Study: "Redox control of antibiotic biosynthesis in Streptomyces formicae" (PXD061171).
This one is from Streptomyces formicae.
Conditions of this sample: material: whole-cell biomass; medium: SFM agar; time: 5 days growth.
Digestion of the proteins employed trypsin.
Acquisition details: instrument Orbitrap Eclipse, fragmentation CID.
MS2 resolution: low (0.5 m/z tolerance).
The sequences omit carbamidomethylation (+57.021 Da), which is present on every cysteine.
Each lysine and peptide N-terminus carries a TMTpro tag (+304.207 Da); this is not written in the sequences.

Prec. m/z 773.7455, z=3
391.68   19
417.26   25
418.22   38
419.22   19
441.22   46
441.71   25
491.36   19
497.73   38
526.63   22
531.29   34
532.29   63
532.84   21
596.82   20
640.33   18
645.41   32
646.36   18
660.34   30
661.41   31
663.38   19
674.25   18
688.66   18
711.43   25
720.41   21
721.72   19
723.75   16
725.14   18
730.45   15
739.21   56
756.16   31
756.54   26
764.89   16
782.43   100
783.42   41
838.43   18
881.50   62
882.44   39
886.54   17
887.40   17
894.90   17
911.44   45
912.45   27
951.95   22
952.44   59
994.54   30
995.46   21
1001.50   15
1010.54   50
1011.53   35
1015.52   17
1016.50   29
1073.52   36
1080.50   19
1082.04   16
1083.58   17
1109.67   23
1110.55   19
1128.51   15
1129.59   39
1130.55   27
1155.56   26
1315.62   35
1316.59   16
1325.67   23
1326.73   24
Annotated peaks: 417.26 y3, 532.29 y4, 645.41 y5, 911.44 y7, 1010.54 y8, 1109.67 y9, 1325.67 y11, 663.38 y11++, 640.33 b3, 881.50 b6, 994.54 b7, 838.43 b13++, 952.44 b15++, 1073.52 b17++, 596.82 b9-H2O++, 391.68 y6++ or b5++, 782.43 y6 or b5, 646.36 y5 iso1, 882.44 b6 iso1, 912.45 y7 iso1, 995.46 b7 iso1, 1011.53 y8 iso1, 1110.55 y9 iso1
Candidates, best first:
* GYDAAVLSEVVEHLDIER 99%
Monoisotopic mass: 2318.2079 Da
Cleavages seen: 10 of 17
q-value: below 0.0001
Protein match: Small RNA 2'-O-methyltransferase (KY5_6115, A0A291QI62)
Protein positions: 396-413
Protein's organism: Streptomyces formicae
Stretches of unproven order: G1-D3, A4-V6, S8-E9, E12-H13, I16-E17